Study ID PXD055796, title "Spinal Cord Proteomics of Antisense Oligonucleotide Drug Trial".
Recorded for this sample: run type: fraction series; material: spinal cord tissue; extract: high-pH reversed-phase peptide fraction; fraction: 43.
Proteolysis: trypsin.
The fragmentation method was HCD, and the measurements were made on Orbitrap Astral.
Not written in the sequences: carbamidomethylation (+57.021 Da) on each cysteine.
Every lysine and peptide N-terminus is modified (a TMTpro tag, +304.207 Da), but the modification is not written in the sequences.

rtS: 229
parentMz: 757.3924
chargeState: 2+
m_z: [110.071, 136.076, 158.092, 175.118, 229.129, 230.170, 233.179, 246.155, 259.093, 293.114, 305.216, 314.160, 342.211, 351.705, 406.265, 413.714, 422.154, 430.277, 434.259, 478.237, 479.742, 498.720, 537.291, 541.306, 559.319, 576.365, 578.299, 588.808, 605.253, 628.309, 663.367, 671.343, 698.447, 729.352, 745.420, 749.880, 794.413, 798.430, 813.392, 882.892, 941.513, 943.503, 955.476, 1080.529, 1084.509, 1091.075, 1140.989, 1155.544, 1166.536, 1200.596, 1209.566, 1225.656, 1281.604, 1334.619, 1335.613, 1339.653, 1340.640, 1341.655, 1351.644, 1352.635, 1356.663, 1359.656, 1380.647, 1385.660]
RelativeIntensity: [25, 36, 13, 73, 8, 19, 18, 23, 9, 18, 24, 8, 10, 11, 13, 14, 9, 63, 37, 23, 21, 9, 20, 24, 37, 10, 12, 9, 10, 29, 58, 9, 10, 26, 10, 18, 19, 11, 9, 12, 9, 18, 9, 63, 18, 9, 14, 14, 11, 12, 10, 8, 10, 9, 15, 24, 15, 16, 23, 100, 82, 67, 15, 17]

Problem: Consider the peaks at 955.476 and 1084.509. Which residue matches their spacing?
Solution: The two peaks differ by 129.033; this matches glutamate (E), residue mass 129.043.

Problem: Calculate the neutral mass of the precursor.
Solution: Taking the proton mass 1.00728 off the m/z and then multiplying by 2 gives 1512.770 Da.

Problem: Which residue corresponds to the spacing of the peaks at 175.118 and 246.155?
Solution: The gap equals 71.037 and corresponds to alanine (A), which has a residue mass of 71.037.

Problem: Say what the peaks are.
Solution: 175.12 is y1 +R | 246.16 is y2 +A | 430.28 is y4 +AL | 559.32 is y5 +E | 1080.53 is y10 | 434.26 is b1 +E | 663.37 is b4 +AAS | 955.48 is b6 +YQ(deam) | 1084.51 is b7 +E | 1155.54 is b8 +A | 1339.65 is b10 +LA | 158.09 is y1-NH3 | 229.13 is y2-NH3 | 342.21 is y3-NH3 | 541.31 is y5-H2O | 671.34 is y6-NH3 | 406.27 is a1 | 422.15 is internal-YQ(deam)E | 136.08 is imm Y | 305.22 is cleaved tag

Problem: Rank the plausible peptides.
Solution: EAASYQ(deam)EALAR, 99%

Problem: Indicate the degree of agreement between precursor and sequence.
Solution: The computed m/z is 757.3945; the error is therefore -2.8 ppm.

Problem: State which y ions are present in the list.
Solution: y1, y2, y4, y5 and y10.

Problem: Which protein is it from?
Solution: Glial fibrillary acidic protein (GFAP, P14136), residues 320 to 330.

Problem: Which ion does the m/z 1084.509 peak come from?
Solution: At m/z 1084.509 the ion is b7, which denotes the first 7 residues (EAASYQE), charge 1+.